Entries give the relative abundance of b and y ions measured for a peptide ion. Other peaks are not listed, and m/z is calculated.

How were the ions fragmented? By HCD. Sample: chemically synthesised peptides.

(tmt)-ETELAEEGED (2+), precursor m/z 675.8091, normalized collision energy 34
134.045 11 y1
263.087 7 y2
320.109 7 y3
359.213 14 b1
449.151 4 y4
460.260 7 b2
589.303 55 b3
702.387 93 b4
773.424 100 b5
902.467 92 b6
1031.509 38 b7
1088.531 22 b8

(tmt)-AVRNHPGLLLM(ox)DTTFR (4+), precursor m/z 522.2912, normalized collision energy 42
175.119 22 y1
269.831 2 b5+++
278.692 3 b3++
301.207 3 b1
302.182 1 b6+++
321.189 15 b7+++
322.187 10 y2
335.714 6 b4++
358.884 2 b8+++
400.276 2 b2
404.243 49 b5++
423.235 18 y3
452.769 8 b6++
481.280 100 b7++
537.822 100 b8++
556.377 2 b3
594.364 37 b9++
639.310 26 y5
650.906 5 b10++
670.420 3 b4
786.345 5 y6
807.479 7 b5

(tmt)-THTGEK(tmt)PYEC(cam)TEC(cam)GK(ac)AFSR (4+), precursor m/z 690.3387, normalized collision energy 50
175.119 97 y1
234.642 45 b2++
262.151 43 y2
285.166 31 b3++
313.677 30 b4++
331.218 100 b1
371.554 36 b6+++
378.198 39 b5++
403.905 5 b7+++
409.219 39 y3
458.259 4 b8+++
468.277 89 b2
480.257 89 y4
556.827 59 b6++
569.324 18 b3
626.346 14 b4
650.362 22 y5
707.383 65 y6
751.406 7 b9++
755.389 43 b5
867.414 48 y7
996.457 8 y8

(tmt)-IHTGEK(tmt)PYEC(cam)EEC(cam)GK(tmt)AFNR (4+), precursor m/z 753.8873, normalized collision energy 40
175.119 99 y1
289.162 13 y2
343.254 100 b1
375.566 9 b6+++
436.230 12 y3
461.277 17 y6++
462.271 10 b8+++
480.313 54 b2
507.267 19 y4
541.292 31 y7++
562.845 72 b6++
581.361 12 b3
605.814 30 y8++
638.382 7 b4
670.335 11 y9++
692.903 12 b8++
749.375 24 y14+++
750.350 29 y10++
757.424 28 b9++
767.425 44 b5
811.396 18 y16+++
814.872 15 y11++
845.079 21 y17+++
890.765 50 y18+++
896.403 15 y12++
901.961 17 b11++
908.796 10 b17+++
921.547 17 y6
944.930 52 y13++
946.810 28 b18+++
1046.498 8 b13++
1081.577 16 y7
1123.559 15 y14++
1210.620 16 y8
1267.114 11 y17++
1888.852 10 y13

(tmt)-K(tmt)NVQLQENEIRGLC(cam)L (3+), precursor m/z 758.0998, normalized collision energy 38
132.102 4 y1
292.133 13 y2
294.218 11 b1++
351.239 31 b2++
400.773 37 b3++
464.803 100 b4++
521.345 32 b5++
585.374 30 b6++
587.428 10 b1
618.339 13 y5
649.895 19 b7++
701.471 9 b2
706.917 15 b8++
731.423 23 y6
771.438 23 b9++
800.539 7 b3
827.980 7 b10++
860.466 6 y7
928.598 8 b4
974.509 18 y8
1041.682 5 b5
1103.551 16 y9
1231.610 15 y10
1344.694 11 y11
1472.753 3 y12

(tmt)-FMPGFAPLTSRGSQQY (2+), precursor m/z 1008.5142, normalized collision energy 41
182.081 2 y1
310.140 2 y2
377.239 100 b1
508.279 30 b2
662.353 8 b4
738.353 1 y6
809.422 8 b5
825.385 3 y7
880.459 8 b6
926.433 1 y8
1136.569 6 y10
1207.607 2 y11
1411.696 1 y13
1508.749 4 y14

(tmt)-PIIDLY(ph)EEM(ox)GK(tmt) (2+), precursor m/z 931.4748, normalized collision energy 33
376.276 41 y1
433.297 36 y2
440.307 87 b2
553.391 60 b3
580.333 10 y3
668.418 100 b4
709.375 10 y4
781.502 20 b5
838.418 7 y5
1024.532 7 b6
1081.447 7 y6
1153.574 9 b7
1194.531 20 y7
1282.617 11 b8
1309.558 17 y8
1422.642 11 y9
1429.652 4 b9

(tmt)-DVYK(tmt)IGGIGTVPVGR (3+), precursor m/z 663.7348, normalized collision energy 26
175.119 28 y1
232.140 4 y2
331.209 2 y3
345.197 40 b1
428.262 37 y4
444.266 18 b2
482.797 34 b4++
527.330 5 y5
539.339 100 b5++
567.850 40 b6++
596.361 31 b7++
607.329 5 b3
628.378 6 y6
652.903 35 b8++
681.413 9 b9++
685.399 21 y7
691.938 8 y12++
731.937 22 b10++
773.469 14 y13++
781.471 40 b11++
798.483 3 y8
823.004 18 y14++
855.505 6 y9
879.532 5 b13++
908.043 11 b14++
912.526 15 y10
1025.610 3 y11

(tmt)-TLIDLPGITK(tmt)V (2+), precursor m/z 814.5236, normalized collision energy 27
331.218 14 b1
444.302 29 b2
557.386 29 b3
672.413 100 b4
755.984 29 b10++
785.497 71 b5
843.550 86 y6
956.634 57 y7
1071.661 14 y8

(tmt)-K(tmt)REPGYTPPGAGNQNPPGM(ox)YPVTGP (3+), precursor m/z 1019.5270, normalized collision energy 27
116.071 9 y1
173.092 8 y2
274.140 15 y3
436.790 1 b3++
470.261 20 y5
595.358 3 b6++
633.324 6 y6
645.882 21 b7++
806.964 6 b11++
835.475 1 b12++
872.572 1 b3
892.496 4 b13++
934.434 4 y9
956.526 17 b14++
1013.547 100 b15++
1031.487 23 y10
1062.073 9 b16++
1139.111 3 b18++
1212.628 14 b19++
1290.757 2 b7
1294.160 30 b20++
1392.221 12 b22++
1442.745 2 b23++

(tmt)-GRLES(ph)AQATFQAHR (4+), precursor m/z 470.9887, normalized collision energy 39
156.593 8 y2++
175.119 100 y1
192.111 7 y3++
222.150 4 b2++
312.178 30 y2
329.675 6 y5++
343.213 25 b4++
380.198 5 y6++
383.215 99 y3
462.231 6 b6++
511.274 89 y4
526.260 77 b7++
561.779 34 b8++
658.342 44 y5
759.390 13 y6

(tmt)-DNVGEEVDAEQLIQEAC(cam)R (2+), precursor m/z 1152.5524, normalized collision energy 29
175.119 14 y1
345.197 30 b1
406.187 18 y3
459.240 29 b2
535.229 11 y4
558.308 33 b3
615.330 15 b4
663.288 20 y5
744.373 28 b5
776.372 13 y6
873.415 35 b6
889.456 9 y7
972.484 25 b7
1017.515 33 y8
1087.510 72 b8
1146.557 12 y9
1158.548 12 b9
1217.594 100 y10
1287.590 19 b10
1332.621 26 y11
1415.649 14 b11
1431.690 20 y12
1528.733 14 b12
1560.732 20 y13
1641.817 12 b13
1689.775 6 y14
1746.796 34 y15
1898.918 9 b15
1959.908 16 y17

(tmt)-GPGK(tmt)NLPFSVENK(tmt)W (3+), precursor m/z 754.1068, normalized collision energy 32
287.192 12 b1
399.766 6 b4++
456.787 41 b5++
513.329 100 b6++
561.855 6 b7++
562.355 12 y2
618.335 6 y8++
635.390 24 b8++
676.398 12 y3
678.906 18 b9++
728.440 12 b10++
792.961 12 b11++
805.441 12 y4